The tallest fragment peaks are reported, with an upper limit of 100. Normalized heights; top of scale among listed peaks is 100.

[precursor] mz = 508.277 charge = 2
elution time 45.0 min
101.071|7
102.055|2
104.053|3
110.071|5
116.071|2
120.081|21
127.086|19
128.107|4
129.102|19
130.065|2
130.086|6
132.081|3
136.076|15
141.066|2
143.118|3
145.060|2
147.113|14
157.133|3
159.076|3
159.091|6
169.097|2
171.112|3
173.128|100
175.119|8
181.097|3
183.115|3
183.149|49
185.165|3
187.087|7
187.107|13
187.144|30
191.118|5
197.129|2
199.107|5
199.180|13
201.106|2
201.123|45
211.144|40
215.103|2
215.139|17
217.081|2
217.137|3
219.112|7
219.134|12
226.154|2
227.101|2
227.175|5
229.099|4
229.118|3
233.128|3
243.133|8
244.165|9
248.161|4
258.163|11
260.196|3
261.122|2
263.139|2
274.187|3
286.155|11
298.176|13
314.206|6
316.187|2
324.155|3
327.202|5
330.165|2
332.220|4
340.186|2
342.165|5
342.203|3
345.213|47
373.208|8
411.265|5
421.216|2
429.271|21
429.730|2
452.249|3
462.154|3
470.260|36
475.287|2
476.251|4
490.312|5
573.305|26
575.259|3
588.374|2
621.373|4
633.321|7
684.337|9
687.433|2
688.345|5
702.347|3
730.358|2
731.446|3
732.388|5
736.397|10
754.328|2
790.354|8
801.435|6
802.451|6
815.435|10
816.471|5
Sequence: SLLEPMPTK
ID confidence: 99%
PTMs: none; Theoretical neutral mass: 1014.5420 Da; Cleavages seen: 7 of 8; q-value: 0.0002
What each peak is: {"147.113": "y1", "248.161": "y2", "345.213": "y3", "476.251": "y4", "573.305": "y5", "702.347": "y6", "815.435": "y7", "201.123": "b2", "314.206": "b3", "129.102": "y1-H2O", "130.086": "y1-NH3", "327.202": "y3-H2O", "684.337": "y6-H2O", "183.115": "b2-H2O", "173.128": "a2", "340.186": "internal LEP", "102.055": "immonium E", "104.053": "immonium M"}

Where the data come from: Organism of origin: Drosophila melanogaster. Proteolytic enzyme: trypsin. Instrument used: Q Exactive. Fragmentation used: HCD.